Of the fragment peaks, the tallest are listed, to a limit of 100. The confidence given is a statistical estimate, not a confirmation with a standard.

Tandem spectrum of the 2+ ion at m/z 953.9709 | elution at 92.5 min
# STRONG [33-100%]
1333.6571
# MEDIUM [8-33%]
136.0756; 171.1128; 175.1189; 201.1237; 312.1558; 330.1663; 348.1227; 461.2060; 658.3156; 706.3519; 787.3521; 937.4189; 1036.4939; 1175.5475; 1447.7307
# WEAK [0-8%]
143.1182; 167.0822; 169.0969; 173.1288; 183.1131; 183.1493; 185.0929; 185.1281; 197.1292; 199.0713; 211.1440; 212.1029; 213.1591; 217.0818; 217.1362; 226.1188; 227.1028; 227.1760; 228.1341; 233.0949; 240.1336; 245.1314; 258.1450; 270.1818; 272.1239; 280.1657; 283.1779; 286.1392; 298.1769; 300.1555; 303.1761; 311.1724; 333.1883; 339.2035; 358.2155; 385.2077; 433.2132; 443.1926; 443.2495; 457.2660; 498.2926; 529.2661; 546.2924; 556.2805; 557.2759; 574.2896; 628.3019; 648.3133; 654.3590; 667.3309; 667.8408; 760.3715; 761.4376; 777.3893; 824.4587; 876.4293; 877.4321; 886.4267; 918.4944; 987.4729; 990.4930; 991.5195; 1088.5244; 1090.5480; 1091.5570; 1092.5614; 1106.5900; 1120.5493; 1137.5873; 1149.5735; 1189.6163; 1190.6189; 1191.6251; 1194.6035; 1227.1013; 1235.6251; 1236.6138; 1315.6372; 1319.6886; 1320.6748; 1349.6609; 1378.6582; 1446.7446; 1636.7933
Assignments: int. PS-18 = 167.0822 | int. AP = 169.0969 | a(2) = 173.1288 | y(1) = 175.1189 | b(2)-18 = 183.1131 | int. LP-28 = 183.1493 | int. PS = 185.0929 | int. SE-18 = 199.0713 | b(2) = 201.1237 | int. LP = 211.1440 | int. LV = 213.1591 | int. SE = 217.0818 | int. ML-28 = 217.1362 | int. ML = 245.1314 | int. LPS-18 = 280.1657 | int. LPS = 298.1769 | b(3)-18 = 312.1558 | b(3) = 330.1663 | y(3) = 333.1883 | int. SEM = 348.1227 | a(4) = 433.2132 | b(4)-18 = 443.1926 | b(4) = 461.2060 | a(5) = 546.2924 | b(5)-18 = 556.2805 | int. PSLVC[Carbamidomethyl] = 557.2759 | b(5) = 574.2896 | y(12)^2+ = 667.3309 | y(6) = 706.3519 | y(7) = 777.3893 | y(8) = 937.4189 | y(9) = 1036.4939 | y(10) = 1149.5735 | y(11) = 1236.6138 | y(12)-18 = 1315.6372 | y(12) = 1333.6571 | y(13) = 1446.7446
Interpretation: LSEMLPSLVC[Carbamidomethyl]APFESAR
P(correct): 99%
Formula: C83H135N21O26S2; Backbone bonds with an ion: 12 of 16; From protein: PLD phosphodiesterase domain-containing protein (MXAN_4280, Q1D4G8); Organism: Myxococcus xanthus; Observed mass: 1905.927 Da; Stretches of unproven order: L1-S2, P12-E14, S15-A16

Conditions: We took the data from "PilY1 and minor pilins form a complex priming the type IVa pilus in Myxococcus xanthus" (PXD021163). Origin (species): Myxococcus xanthus DK 1622. Sample conditions: strain: DK1622 derivative. Cleaved with trypsin. Spectra were acquired on Q Exactive.